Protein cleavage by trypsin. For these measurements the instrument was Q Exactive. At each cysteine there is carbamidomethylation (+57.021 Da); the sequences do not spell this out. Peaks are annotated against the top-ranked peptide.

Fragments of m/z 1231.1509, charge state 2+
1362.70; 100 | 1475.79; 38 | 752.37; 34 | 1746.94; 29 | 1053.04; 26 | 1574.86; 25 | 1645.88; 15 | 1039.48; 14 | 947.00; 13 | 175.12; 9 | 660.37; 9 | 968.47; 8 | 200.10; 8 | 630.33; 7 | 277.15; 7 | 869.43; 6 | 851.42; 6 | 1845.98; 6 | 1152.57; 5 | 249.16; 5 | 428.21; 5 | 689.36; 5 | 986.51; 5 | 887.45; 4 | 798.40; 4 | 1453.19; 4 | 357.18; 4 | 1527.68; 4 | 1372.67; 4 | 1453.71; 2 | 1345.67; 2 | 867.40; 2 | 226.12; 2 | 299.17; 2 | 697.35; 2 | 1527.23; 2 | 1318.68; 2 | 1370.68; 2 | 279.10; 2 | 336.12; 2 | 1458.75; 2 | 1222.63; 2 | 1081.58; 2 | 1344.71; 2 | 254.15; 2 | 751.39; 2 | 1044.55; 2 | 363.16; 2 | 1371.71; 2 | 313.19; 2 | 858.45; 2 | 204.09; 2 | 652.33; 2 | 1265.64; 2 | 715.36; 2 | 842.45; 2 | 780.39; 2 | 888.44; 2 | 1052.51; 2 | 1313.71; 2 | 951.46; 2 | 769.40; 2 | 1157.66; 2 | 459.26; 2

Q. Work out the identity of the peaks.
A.
1362.70 y12
1475.79 y13
752.37 y6
1746.94 y16
1574.86 y14
1645.88 y15
1039.48 y9
175.12 y1
200.10 b2
869.43 b9-H2O
1152.57 y10
428.21 b4
986.51 b10
887.45 b9
798.40 b8-H2O
357.18 internal-QLD
1345.67 y12-NH3
867.40 y7
697.35 b7-H2O
336.12 internal-DGY
1458.75 y13-NH3
1222.63 parent-NH3(2+)
1081.58 b11-H2O
1344.71 y12-H2O
313.19 b3
1265.64 y11
715.36 b7

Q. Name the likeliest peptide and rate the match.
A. AQLDSTVTAVIPLIATDGYQQTR (near certain, 99%)

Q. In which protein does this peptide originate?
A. Uncharacterized protein (DPMN_050942, A0A9D4HLR2), residues 231 to 253.

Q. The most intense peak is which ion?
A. At m/z 1362.70: y12, corresponding to the last 12 residues (PLIATDGYQQTR), charge 1+.

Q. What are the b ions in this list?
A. b2, b3, b4, b7, b9 and b10.

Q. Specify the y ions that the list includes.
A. y1, y6, y7, y9, y10, y11, y12, y13, y14, y15 and y16.